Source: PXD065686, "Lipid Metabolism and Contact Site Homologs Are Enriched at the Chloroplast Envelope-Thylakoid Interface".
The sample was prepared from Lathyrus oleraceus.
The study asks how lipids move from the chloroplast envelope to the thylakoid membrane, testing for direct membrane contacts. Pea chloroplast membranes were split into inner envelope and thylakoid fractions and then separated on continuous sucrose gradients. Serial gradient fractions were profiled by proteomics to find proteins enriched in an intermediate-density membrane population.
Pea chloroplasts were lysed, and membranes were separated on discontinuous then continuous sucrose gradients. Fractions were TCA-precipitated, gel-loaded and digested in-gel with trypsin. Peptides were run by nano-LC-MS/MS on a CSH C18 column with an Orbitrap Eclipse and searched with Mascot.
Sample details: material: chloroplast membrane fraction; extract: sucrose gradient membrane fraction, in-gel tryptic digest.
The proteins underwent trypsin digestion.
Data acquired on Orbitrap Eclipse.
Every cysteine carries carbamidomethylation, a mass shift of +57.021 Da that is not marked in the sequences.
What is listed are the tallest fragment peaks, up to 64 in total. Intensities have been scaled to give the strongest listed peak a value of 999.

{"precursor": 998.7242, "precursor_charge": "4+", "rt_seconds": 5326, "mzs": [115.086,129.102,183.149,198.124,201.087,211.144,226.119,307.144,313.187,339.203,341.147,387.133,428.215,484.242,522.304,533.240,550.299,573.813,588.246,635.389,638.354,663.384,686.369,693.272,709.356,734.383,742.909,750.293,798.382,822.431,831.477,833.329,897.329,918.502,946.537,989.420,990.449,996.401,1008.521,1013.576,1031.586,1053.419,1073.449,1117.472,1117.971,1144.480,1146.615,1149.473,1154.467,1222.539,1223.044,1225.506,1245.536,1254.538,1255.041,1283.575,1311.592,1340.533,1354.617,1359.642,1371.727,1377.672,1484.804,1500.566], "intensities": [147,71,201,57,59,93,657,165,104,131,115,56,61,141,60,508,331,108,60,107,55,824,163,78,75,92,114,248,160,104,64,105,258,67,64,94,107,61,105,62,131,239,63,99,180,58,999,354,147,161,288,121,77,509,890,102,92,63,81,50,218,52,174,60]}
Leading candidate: AELVHIPASLDPQIPLPSKDCPICDATGVM[+15.9949]GCPECK
Reliability: near certain
PTMs: oxidation on M30
Theoretical neutral mass: 3990.8658 Da
Precursor error: +0.5 ppm
Share of listed intensity explained: 88%
Protein's organism: Pisum sativum
Observed mass: 3990.868 Da
Order not fixed by the main ion series: A1-E2, L3-H5, P7-A8, P12-Q13, P15-L16, P17-I23, P33-E34, C35-K36
Peak labels: [(129.102, "y1-H2O+"), (183.149, "int IP-CO"), (198.124, "int PQ-CO"), (201.087, "b2+"), (211.144, "int IP"), (226.119, "int PQ"), (307.144, "y2+"), (313.187, "int PSK"), (339.203, "int PQI"), (341.147, "int DPQ"), (387.133, "int CPE"), (428.215, "int PSKD"), (484.242, "int PASLD"), (522.304, "a5+"), (533.240, "y4+"), (550.299, "b5+"), (573.813, "b11++"), (588.246, "int PSKDC"), (635.389, "a6+"), (638.354, "int PLPSKD"), (663.384, "b6+"), (686.369, "b13++"), (693.272, "y5+"), (742.909, "b14++"), (750.293, "y6+"), (831.477, "b8+"), (833.329, "y7-CH4SO+"), (897.329, "y7+"), (918.502, "b9+"), (989.420, "y9-CH4SO+"), (996.401, "y8+"), (1013.576, "b10-H2O+"), (1031.586, "b10+"), (1053.419, "y9+"), (1117.472, "y20-CH4SO++"), (1117.971, "y20-CH4SO++ isotope"), (1146.615, "b11+"), (1149.473, "y20++"), (1154.467, "y10+"), (1222.539, "y22-CH4SO++"), (1223.044, "y22-CH4SO++ isotope"), (1225.506, "y11+"), (1245.536, "y22-H2O++"), (1254.538, "y22++"), (1255.041, "y22++ isotope"), (1340.533, "y12+"), (1371.727, "b13+"), (1484.804, "b14+"), (1500.566, "y13+")]